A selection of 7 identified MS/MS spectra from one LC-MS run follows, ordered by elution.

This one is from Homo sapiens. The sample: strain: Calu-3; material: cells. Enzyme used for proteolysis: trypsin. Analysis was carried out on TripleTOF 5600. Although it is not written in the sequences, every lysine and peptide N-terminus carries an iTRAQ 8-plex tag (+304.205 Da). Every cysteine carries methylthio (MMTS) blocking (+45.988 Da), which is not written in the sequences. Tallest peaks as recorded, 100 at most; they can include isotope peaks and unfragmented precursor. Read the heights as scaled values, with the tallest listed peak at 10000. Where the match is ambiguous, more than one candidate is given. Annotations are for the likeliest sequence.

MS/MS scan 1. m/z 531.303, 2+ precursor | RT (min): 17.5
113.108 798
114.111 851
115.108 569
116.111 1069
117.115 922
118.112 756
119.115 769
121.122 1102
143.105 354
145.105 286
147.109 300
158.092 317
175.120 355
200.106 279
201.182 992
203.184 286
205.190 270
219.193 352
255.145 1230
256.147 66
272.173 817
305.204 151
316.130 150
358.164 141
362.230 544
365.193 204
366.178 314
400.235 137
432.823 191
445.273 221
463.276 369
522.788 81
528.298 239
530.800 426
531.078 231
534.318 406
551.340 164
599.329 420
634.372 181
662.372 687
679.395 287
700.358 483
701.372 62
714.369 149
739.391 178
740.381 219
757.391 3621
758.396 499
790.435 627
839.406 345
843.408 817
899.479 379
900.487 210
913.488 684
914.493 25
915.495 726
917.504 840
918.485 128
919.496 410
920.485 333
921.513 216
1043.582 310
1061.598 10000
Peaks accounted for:
y1 175.120
y2 272.173
y3 400.235
y4 528.298
y5 599.329
b1 362.230
b2 463.276
b3 534.318
b4 662.372
b5 790.435
y1-NH3 158.092
y2-NH3 255.145
b2-H2O 445.273
p-NH3++ 522.788
p 1061.598
reporter 113.108
reporter 114.111
reporter 115.108
reporter 116.111
reporter 117.115
reporter 118.112
reporter 119.115
reporter 121.122
y2-NH3 M+1 256.147
Putative peptide: GTAQQPR (near certain, 99%)
Observed mass: 1060.591 Da | Residues the ladder does not order: none

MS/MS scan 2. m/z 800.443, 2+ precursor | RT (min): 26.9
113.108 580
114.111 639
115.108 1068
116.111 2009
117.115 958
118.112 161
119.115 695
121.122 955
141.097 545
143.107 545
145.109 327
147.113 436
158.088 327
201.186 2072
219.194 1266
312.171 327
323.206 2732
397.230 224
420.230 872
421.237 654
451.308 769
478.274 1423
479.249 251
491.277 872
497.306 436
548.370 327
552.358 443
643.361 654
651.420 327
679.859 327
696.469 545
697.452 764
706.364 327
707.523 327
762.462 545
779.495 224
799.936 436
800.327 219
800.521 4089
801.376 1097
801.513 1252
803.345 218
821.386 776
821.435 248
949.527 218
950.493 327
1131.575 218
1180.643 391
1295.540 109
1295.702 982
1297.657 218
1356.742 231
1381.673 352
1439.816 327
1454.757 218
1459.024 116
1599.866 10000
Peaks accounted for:
y1 451.308
y2 552.358
y3 651.420
y4 779.495
y8 1180.643
b1 420.230
b2 491.277
b4 706.364
b5 821.386
y4-NH3 762.462
b8-H2O 1131.575
p 1599.866
reporter 113.108
reporter 114.111
reporter 115.108
reporter 116.111
reporter 117.115
reporter 118.112
reporter 119.115
reporter 121.122
Putative peptide: DATNDQVTK (very likely, 90%)
Protein match: Isocitrate dehydrogenase [NADP] cytoplasmic (IDH1, O75874) | Observed mass: 1598.871 Da | Residues the ladder does not order: T3-N4

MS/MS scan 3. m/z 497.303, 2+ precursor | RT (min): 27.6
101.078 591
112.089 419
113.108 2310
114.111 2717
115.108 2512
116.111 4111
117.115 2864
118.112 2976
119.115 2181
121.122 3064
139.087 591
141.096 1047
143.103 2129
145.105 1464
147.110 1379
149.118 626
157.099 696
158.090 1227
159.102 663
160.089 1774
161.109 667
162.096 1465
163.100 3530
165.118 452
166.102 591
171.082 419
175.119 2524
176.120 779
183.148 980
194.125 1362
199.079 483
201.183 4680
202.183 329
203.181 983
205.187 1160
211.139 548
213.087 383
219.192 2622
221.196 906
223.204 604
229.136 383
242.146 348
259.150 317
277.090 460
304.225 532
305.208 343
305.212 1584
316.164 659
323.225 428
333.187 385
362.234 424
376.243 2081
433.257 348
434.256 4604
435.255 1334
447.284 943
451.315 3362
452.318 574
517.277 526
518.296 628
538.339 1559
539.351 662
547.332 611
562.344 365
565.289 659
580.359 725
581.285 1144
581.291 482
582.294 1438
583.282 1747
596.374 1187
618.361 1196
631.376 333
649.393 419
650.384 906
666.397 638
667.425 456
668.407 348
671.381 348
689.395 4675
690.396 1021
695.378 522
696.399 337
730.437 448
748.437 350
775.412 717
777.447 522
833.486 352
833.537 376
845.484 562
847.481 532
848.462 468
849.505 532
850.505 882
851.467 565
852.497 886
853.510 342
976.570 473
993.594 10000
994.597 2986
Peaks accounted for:
y1 175.119
y3 333.187
y6 618.361
b1 376.243
b2 447.284
b5 748.437
y1-NH3 158.090
y3-NH3 316.164
b5-H2O 730.437
p 993.594
cleaved tag 305.212
reporter 113.108
reporter 114.111
reporter 115.108
reporter 116.111
reporter 117.115
reporter 118.112
reporter 119.115
reporter 121.122
p M+1 994.597
Putative peptide: AALTSAR (very likely, 90%)
Protein match: 26S proteasome non-ATPase regulatory subunit 11 (PSMD11, O00231) | Observed mass: 992.591 Da | Residues the ladder does not order: L3-T4

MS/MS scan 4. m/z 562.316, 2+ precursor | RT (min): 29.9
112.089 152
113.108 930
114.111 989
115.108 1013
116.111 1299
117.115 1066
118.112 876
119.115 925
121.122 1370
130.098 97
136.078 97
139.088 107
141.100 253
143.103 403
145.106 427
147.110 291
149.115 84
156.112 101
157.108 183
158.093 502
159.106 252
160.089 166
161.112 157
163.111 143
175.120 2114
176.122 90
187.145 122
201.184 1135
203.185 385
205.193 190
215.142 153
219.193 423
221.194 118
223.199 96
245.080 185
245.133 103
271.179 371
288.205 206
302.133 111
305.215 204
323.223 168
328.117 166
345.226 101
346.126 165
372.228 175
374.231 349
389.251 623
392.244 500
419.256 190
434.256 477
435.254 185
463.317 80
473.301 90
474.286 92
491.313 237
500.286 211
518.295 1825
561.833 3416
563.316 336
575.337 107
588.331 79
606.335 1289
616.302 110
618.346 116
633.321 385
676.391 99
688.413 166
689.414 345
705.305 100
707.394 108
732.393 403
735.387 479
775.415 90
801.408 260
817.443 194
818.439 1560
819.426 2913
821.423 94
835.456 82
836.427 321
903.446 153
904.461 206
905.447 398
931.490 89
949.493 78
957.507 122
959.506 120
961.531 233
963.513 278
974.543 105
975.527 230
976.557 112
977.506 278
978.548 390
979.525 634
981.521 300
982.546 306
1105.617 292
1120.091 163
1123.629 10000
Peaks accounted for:
y1 175.120
y2 288.205
y3 389.251
y4 518.295
y5 633.321
y6 732.393
b1 392.244
b2 491.313
b3 606.335
b4 735.387
b5 836.427
y1-H2O 157.108
y1-NH3 158.093
y2-NH3 271.179
y3-NH3 372.228
y4-H2O 500.286
y5-NH3 616.302
b2-H2O 473.301
b3-H2O 588.331
b6-H2O 931.490
a2 463.317
a4 707.394
p 1123.629
int. DET-H2O 328.117
int. DET 346.126
immonium R-NH3 112.089
cleaved tag 305.215
reporter 113.108
reporter 114.111
reporter 115.108
reporter 116.111
reporter 117.115
reporter 118.112
reporter 119.115
reporter 121.122
y1 M+1 176.122
Putative peptide: SVDETLR (near certain, 99%)
Observed mass: 1122.617 Da | Residues the ladder does not order: none

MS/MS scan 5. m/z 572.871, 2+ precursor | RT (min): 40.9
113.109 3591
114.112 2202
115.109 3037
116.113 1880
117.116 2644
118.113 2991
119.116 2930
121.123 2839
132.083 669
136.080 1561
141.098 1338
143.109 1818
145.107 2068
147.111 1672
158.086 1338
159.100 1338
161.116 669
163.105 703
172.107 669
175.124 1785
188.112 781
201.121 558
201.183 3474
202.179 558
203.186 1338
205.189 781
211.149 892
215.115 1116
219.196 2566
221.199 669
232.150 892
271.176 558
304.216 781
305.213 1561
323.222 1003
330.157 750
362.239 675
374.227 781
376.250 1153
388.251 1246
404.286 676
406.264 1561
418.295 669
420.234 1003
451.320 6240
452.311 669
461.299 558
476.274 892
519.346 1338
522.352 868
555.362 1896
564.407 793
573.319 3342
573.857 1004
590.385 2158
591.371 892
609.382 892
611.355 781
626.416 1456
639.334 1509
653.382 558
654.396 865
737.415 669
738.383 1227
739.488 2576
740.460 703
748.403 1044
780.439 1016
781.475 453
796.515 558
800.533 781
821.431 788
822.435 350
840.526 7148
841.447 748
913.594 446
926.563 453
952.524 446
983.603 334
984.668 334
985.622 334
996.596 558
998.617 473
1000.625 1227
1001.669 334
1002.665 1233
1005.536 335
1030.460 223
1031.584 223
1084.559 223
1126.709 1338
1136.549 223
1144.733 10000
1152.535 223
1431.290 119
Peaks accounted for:
y5 555.362
y7 739.488
b1 406.264
b2 519.346
b3 590.385
b5 800.533
b6 913.594
y2-NH3 215.115
y6-NH3 609.382
cleaved tag 305.213
reporter 113.109
reporter 114.112
reporter 115.109
reporter 116.113
reporter 117.116
reporter 118.113
reporter 119.116
Putative peptide: TIAPIIGR (very likely, 90%)
Protein match: Cell division cycle 5-like protein (CDC5L, Q99459) | Observed mass: 1143.727 Da | Residues the ladder does not order: P4-I5, G7-R8

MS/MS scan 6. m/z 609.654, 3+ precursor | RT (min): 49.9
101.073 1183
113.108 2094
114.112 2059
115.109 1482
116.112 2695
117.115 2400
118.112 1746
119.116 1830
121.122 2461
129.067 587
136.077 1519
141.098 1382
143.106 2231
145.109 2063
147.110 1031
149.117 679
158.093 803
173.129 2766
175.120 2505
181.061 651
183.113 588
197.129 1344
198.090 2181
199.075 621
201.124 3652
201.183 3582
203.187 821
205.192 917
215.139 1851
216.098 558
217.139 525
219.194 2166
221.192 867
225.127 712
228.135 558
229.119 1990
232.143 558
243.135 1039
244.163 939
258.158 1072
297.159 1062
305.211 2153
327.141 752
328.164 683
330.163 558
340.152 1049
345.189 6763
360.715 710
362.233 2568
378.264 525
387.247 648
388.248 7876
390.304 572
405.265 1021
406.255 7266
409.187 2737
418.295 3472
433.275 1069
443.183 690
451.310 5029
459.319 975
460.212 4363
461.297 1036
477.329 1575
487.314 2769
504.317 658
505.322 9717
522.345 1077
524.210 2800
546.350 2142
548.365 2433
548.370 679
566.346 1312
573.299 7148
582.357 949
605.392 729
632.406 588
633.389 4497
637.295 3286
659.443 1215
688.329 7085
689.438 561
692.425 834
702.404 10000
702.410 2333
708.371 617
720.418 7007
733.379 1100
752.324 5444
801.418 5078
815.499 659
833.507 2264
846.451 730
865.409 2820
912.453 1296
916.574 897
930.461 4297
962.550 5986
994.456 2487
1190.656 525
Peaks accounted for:
y1 175.120
y3 409.187
y4 524.210
y5 637.295
y6 752.324
y7 865.409
y8 994.456
b1 406.255
b2 505.322
b3 633.389
b4 720.418
b5 833.507
b6 962.550
b8 1190.656
y1-NH3 158.093
y2-CH4SO 258.158
y3-CH4SO 345.189
y4-CH4SO 460.212
y5-CH4SO 573.299
y6-CH4SO 688.329
b2-H2O 487.314
b4-H2O 702.410
b5-H2O 815.499
a1 378.264
a2 477.329
a3 605.392
a4 692.425
int. SLE 330.163
immonium Q 101.073
cleaved tag 305.211
reporter 113.108
reporter 114.112
reporter 115.109
reporter 116.112
reporter 117.115
reporter 118.112
reporter 119.116
reporter 121.122
Putative peptide: TVQSLEIDLDSM[Oxidation]R (near certain, 99%)
Protein match: Keratin, type I cytoskeletal 18 (KRT18, P05783) | Observed mass: 1825.940 Da | Residues the ladder does not order: S11-M12

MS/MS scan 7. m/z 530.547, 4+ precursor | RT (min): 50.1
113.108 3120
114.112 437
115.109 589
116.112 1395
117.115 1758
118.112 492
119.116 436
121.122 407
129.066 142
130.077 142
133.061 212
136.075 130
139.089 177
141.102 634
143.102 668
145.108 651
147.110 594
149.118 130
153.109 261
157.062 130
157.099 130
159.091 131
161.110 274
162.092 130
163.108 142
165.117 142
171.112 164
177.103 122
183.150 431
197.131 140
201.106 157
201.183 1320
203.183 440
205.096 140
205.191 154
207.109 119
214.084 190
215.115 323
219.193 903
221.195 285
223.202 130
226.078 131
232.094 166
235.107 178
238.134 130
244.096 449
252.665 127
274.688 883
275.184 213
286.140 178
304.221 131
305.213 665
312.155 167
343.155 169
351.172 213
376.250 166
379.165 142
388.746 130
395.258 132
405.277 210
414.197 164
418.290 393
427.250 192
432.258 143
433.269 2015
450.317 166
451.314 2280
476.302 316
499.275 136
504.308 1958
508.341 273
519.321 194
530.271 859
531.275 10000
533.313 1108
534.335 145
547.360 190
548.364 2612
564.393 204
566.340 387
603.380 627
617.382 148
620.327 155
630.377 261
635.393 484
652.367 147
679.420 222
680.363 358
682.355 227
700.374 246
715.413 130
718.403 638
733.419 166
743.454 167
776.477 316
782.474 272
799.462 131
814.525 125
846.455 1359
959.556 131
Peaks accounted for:
y1 451.314
y2 548.364
y2++ 274.688
y3 635.393
y4 782.474
b1 433.269
b2 504.308
b3 603.380
b4 718.403
b5 846.455
b6 959.556
y3-H2O 617.382
a1 405.277
int. SSG-H2O 214.084
int. SSG 232.094
int. AVD 286.140
int. AVDQ 414.197
cleaved tag 305.213
reporter 113.108
reporter 114.112
reporter 115.109
reporter 116.112
reporter 117.115
reporter 118.112
reporter 119.116
reporter 121.122
Putative peptide: QAVDQISSGFFSPK (near certain, 99%)
Protein match: Glycogen phosphorylase, brain form (PYGB, P11216) | Observed mass: 2118.159 Da | Residues the ladder does not order: S7-F10